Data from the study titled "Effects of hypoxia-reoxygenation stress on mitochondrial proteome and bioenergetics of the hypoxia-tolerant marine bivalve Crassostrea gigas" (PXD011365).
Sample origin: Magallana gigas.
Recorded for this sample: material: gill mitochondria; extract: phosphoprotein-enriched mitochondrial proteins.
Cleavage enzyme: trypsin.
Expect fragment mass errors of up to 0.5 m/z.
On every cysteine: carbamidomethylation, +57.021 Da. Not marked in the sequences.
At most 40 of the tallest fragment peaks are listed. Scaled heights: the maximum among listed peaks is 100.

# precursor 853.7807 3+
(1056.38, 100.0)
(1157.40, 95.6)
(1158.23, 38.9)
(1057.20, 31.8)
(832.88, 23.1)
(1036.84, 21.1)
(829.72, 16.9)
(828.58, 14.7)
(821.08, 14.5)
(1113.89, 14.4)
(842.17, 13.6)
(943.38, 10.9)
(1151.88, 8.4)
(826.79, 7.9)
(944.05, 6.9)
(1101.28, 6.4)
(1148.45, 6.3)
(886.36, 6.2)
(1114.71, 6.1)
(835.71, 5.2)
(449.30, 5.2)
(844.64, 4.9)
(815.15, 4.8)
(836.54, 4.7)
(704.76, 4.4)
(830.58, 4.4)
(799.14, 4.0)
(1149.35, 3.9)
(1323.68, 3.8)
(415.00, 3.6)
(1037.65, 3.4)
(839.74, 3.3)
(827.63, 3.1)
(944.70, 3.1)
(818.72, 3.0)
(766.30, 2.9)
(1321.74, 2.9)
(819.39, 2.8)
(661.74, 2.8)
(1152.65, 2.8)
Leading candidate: VM(+15.99)SDPENLSTFINRPALAVFPPK [90%]
Molecular formula: C116H183N29O34S; Monoisotopic mass: 2558.3203 Da; Precursor error: -0.0 ppm; Bonds covered: 7 of 22; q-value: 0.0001; Protein: (S)-3-amino-2-methylpropionate transaminase (CGI_10025808, K1QXS3); Position in protein: 57-79; Precursor neutral mass: 2558.320 Da; Order not shown by the fragments: V1-M2, P5-E6, N7-L8, S9-P15, A16-V19, F20-K23
Interpreted peaks: {"449.30": "b4+", "821.08": "y22+++ or y15-NH3++", "829.72": "y15++", "842.17": "y8+", "943.38": "y17++", "1036.84": "b19++", "1056.38": "y19++", "1113.89": "y20++", "1157.40": "y21++"}